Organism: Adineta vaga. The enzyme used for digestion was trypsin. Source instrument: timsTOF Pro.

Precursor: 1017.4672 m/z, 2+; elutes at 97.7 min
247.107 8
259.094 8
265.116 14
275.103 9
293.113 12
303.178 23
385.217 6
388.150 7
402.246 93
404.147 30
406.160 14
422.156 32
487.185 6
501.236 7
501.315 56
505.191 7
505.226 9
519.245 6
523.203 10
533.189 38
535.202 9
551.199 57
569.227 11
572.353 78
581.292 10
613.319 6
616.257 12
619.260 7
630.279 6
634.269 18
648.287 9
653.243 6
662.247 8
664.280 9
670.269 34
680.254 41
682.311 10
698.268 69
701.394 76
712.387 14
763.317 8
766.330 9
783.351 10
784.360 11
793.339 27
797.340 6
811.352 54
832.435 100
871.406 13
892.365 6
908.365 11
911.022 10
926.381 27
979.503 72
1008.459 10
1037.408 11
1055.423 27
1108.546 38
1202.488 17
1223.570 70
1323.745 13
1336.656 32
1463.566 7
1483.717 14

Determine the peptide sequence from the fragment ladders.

The precursor appears at m/z 1017.4672 with charge 2+; its neutral mass is 2032.920 Da.

Start at 19.018 (water plus a proton) and follow the y series from the C-terminus:
y2 303.178: +284.160 = possibly Q + R (order not shown)
y3 402.246: +99.068 = V
y4 501.315: +99.069 = V
y5 572.353: +71.038 = A
y6 701.394: +129.041 = E
y7 832.435: +131.041 = M
y8 979.503: +147.068 = F
y9 1108.546: +129.043 = E
y10 1223.570: +115.024 = D
y11 1336.656: +113.086 = L/I
y12 1483.717: +147.061 = F
Gap from the last y ion to MH+: 550.21 = a gap, left open

b ladder as read from the N-terminus, with a proton (1.007) as the base:
b2 293.113: +292.106 = possibly E + Y (order not shown)
b3 422.156: +129.043 = E
b4 551.199: +129.043 = E
b5 698.268: +147.069 = F
b6 811.352: +113.084 = L/I
b7 926.381: +115.029 = D
b8 1055.423: +129.042 = E
b9 1202.488: +147.065 = F

That gives [292.106]EEFLDEFMEAVV[284.160]; these steps do not settle the rest. L = Leu or Ile.

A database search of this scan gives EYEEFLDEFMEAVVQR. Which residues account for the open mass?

Gap 292.106 -> EY (292.106)
Gap 284.160 -> QR (284.160)
Peptide mass: 2032.909 Da (calculated).

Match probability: 99%
Fragment ions: internal EE (259.094) | a2+ (265.116) | b2-H2O+ (275.103) | b2+ (293.113) | y2+ (303.178) | y3-NH3+ (385.217) | internal EEF-H2O (388.150) | y3+ (402.246) | b3-H2O+ (404.147) | internal EEF (406.160) | b3+ (422.156) | y4+ (501.315) | internal EFLD (505.226) | internal EEFL (519.245) | a4+ (523.203) | b4-H2O+ (533.189) | b4+ (551.199) | internal YEEF (569.227) | y5+ (572.353) | a5+ (670.269) | b5-H2O+ (680.254) | b5+ (698.268) | y6+ (701.394) | a6+ (783.351) | b6-H2O+ (793.339) | b6+ (811.352) | y7+ (832.435) | y14++ (871.406) | b7-H2O+ (908.365) | b7+ (926.381) | y8+ (979.503) | precursor-H2O++ (1008.459) | b8-H2O+ (1037.408) | b8+ (1055.423) | y9+ (1108.546) | b9+ (1202.488) | y10+ (1223.570) | y11+ (1336.656) | y12+ (1483.717)